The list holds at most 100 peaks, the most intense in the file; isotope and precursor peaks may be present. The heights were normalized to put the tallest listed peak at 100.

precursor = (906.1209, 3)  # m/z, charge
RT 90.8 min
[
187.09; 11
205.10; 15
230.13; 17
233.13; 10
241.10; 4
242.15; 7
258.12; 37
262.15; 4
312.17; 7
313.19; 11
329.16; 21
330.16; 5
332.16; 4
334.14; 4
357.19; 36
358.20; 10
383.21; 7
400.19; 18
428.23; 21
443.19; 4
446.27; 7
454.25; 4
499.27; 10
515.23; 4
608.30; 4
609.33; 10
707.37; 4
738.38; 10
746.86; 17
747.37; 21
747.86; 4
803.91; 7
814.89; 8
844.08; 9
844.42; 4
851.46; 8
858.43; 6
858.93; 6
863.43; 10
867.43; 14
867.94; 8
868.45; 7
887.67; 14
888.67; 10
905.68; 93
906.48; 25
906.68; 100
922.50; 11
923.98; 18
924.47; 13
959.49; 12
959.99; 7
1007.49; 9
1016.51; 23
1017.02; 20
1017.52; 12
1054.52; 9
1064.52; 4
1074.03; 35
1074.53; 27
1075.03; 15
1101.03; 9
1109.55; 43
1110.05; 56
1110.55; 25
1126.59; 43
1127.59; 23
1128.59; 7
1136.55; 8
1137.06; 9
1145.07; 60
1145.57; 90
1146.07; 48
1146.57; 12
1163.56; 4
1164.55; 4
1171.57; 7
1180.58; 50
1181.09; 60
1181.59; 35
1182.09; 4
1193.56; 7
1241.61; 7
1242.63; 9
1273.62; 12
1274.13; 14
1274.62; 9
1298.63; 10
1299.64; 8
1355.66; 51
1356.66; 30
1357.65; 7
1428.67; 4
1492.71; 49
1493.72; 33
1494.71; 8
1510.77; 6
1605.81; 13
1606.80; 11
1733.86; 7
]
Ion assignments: 262.15: y2 +SR | 446.27: y4 +AI | 609.33: y5 +Y | 738.38: y6 +E | 851.46: y7 +L | 922.50: y8 +A | 1126.59: y10 +GF | 1241.61: y11 +N(+0.98) | 1298.63: y12 +G | 1355.66: y13 +G | 1492.71: y14 +H | 746.86: y14(2+) | 1605.81: y15 +I | 1733.86: y16 +Q | 867.43: y16(2+) | 923.98: y17(2+) +L | 959.49: y18(2+) +A | 1016.51: y19(2+) +N | 1074.03: y20(2+) +D | 1109.55: y21(2+) +A | 1145.07: y22(2+) +A | 1180.58: y23(2+) +A | 1273.62: y24(2+) +W | 357.19: b3 +VAW | 428.23: b4 +A | 499.27: b5 +A | 1054.52: b21(2+) | 1171.57: b23(2+) +YA | 858.43: y16-H2O(2+) | 1101.03: y21-NH3(2+) | 1136.55: y22-NH3(2+) | 205.10: internal GF | 230.13: internal AW-CO | 242.15: internal LQ | 258.12: internal AW | 313.19: internal ALQ | 329.16: internal AWA | 400.19: internal AWAA | 330.16: internal AWA isotope | 358.20: b3 isotope | 747.37: y14(2+) isotope | 747.86: y14(2+) 2nd isotope | 858.93: y16-H2O(2+) isotope | 924.47: y17(2+) isotope | 959.99: y18(2+) isotope | 1017.02: y19(2+) isotope | 1017.52: y19(2+) 2nd isotope | 1074.53: y20(2+) isotope | 1075.03: y20(2+) 2nd isotope | 1110.05: y21(2+) isotope | 1110.55: y21(2+) 2nd isotope | 1127.59: y10 isotope | 1128.59: y10 2nd isotope | 1137.06: y22-NH3(2+) isotope | 1145.57: y22(2+) isotope | 1146.07: y22(2+) 2nd isotope | 1146.57: y22(2+) 3rd isotope | 1181.09: y23(2+) isotope | 1181.59: y23(2+) 2nd isotope | 1182.09: y23(2+) 3rd isotope | 1242.63: y11 isotope | 1274.13: y24(2+) isotope | 1299.64: y12 isotope | 1356.66: y13 isotope | 1493.72: y14 isotope
Candidates, best first:
1. VAWAAADNALQIHGGN(+0.98)GFALEYAISR (near certain)
Elemental formula: C122H182N34O37 | Error: +0.1 ppm | Share of listed intensity explained: 76% | Backbone bonds with an ion: 22 of 25 | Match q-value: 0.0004 | Residues whose order the peaks leave open: V1-A2, G17-F18, S25-R26

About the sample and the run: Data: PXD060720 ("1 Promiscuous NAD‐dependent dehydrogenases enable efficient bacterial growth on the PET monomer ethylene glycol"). The sample is from Paracoccus denitrificans SD1. Experimental condition: material: cells. Protease for the digest: trypsin. Spectra were recorded on Orbitrap Exploris 480 using HCD fragmentation.